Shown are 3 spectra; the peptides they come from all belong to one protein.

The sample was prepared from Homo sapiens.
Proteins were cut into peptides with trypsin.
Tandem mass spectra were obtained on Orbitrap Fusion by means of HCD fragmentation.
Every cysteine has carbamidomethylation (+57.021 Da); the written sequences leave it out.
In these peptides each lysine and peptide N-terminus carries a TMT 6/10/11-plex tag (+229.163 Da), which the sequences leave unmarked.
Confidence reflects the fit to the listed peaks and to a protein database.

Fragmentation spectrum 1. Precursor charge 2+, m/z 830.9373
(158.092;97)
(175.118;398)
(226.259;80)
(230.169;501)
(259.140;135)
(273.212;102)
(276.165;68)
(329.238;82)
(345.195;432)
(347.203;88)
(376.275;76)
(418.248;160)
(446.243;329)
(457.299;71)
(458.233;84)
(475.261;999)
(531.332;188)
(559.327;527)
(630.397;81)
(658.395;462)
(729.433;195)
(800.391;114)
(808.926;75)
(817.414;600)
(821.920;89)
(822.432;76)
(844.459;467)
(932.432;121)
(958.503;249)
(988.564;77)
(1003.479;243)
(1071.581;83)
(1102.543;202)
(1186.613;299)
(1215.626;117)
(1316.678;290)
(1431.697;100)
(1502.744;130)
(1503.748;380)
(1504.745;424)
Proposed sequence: DTLVADNLDQATR
Confidence: 99%
Competing matches: none in contention
Annotation:
(158.092;97) [y1-NH3]
(175.118;398) [y1]
(226.259;80) [none]
(230.169;501) [cleaved tag]
(259.140;135) [y2-NH3]
(273.212;102) [none]
(276.165;68) [y2]
(329.238;82) [none]
(345.195;432) [b1]
(347.203;88) [y3]
(376.275;76) [none]
(418.248;160) [a2]
(446.243;329) [b2]
(457.299;71) [none]
(458.233;84) [y4-NH3]
(475.261;999) [y4]
(531.332;188) [a3]
(559.327;527) [b3]
(630.397;81) [a4]
(658.395;462) [b4]
(729.433;195) [b5]
(800.391;114) [y7-NH3]
(808.926;75) [none]
(817.414;600) [y7]
(821.920;89) [none]
(822.432;76) [none]
(844.459;467) [b6]
(932.432;121) [y8]
(958.503;249) [b7]
(988.564;77) [none]
(1003.479;243) [y9]
(1071.581;83) [b8]
(1102.543;202) [y10]
(1186.613;299) [b9]
(1215.626;117) [y11]
(1316.678;290) [y12]
(1431.697;100) [none]
(1502.744;130) [none]
(1503.748;380) [none]
(1504.745;424) [none]

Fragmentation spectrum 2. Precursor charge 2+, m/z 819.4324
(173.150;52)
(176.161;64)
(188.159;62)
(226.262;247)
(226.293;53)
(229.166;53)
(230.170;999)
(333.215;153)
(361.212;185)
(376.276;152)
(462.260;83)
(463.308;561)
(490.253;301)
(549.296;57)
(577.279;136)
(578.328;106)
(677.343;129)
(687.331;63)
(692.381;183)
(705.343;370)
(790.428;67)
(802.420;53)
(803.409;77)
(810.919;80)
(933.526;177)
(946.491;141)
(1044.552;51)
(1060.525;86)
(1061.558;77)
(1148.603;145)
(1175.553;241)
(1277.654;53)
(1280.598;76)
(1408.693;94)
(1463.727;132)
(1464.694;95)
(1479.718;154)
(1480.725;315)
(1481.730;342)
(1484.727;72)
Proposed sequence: MESQLQNDSK
Confidence: 99%
Competing matches: none in contention
Annotation:
(173.150;52) [none]
(176.161;64) [none]
(188.159;62) [none]
(226.262;247) [none]
(226.293;53) [none]
(229.166;53) [none]
(230.170;999) [cleaved tag]
(333.215;153) [a1]
(361.212;185) [b1]
(376.276;152) [y1]
(462.260;83) [a2]
(463.308;561) [y2]
(490.253;301) [b2]
(549.296;57) [a3]
(577.279;136) [b3]
(578.328;106) [y3]
(677.343;129) [none]
(687.331;63) [b4-H2O]
(692.381;183) [y4]
(705.343;370) [b4]
(790.428;67) [none]
(802.420;53) [y5-H2O]
(803.409;77) [y5-NH3]
(810.919;80) [parent-NH3^2]
(933.526;177) [y6]
(946.491;141) [b6]
(1044.552;51) [y7-NH3]
(1060.525;86) [b7]
(1061.558;77) [y7]
(1148.603;145) [y8]
(1175.553;241) [b8]
(1277.654;53) [y9]
(1280.598;76) [none]
(1408.693;94) [none]
(1463.727;132) [none]
(1464.694;95) [none]
(1479.718;154) [none]
(1480.725;315) [none]
(1481.730;342) [none]
(1484.727;72) [none]

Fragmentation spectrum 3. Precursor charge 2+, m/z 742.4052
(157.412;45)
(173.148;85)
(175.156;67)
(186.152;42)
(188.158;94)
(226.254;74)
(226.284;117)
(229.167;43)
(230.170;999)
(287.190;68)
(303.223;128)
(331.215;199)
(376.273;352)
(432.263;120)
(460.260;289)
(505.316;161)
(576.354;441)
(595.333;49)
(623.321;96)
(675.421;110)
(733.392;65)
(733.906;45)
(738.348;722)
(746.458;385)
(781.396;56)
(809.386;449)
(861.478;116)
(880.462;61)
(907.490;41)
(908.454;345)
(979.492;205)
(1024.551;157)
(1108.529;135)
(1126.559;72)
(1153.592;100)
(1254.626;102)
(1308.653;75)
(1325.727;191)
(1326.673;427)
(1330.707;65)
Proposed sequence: TEYDAVAEK
Confidence: 99%
Competing matches: none in contention
Annotation:
(157.412;45) [none]
(173.148;85) [none]
(175.156;67) [none]
(186.152;42) [none]
(188.158;94) [none]
(226.254;74) [none]
(226.284;117) [none]
(229.167;43) [none]
(230.170;999) [cleaved tag]
(287.190;68) [none]
(303.223;128) [a1]
(331.215;199) [b1]
(376.273;352) [y1]
(432.263;120) [a2]
(460.260;289) [b2]
(505.316;161) [y2]
(576.354;441) [y3]
(595.333;49) [a3]
(623.321;96) [b3]
(675.421;110) [y4]
(733.392;65) [parent-H2O^2]
(733.906;45) [none]
(738.348;722) [b4]
(746.458;385) [y5]
(781.396;56) [none]
(809.386;449) [b5]
(861.478;116) [y6]
(880.462;61) [a6]
(907.490;41) [none]
(908.454;345) [b6]
(979.492;205) [b7]
(1024.551;157) [y7]
(1108.529;135) [b8]
(1126.559;72) [none]
(1153.592;100) [y8]
(1254.626;102) [none]
(1308.653;75) [none]
(1325.727;191) [none]
(1326.673;427) [none]
(1330.707;65) [none]

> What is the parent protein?
Structural maintenance of chromosomes protein 4 (SMC4, Q9NTJ3).

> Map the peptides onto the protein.
DTLVADNLDQATR (714-726), MESQLQNDSK (779-788), TEYDAVAEK (868-876).

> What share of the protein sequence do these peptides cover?
32 of its 1288 residues (2%).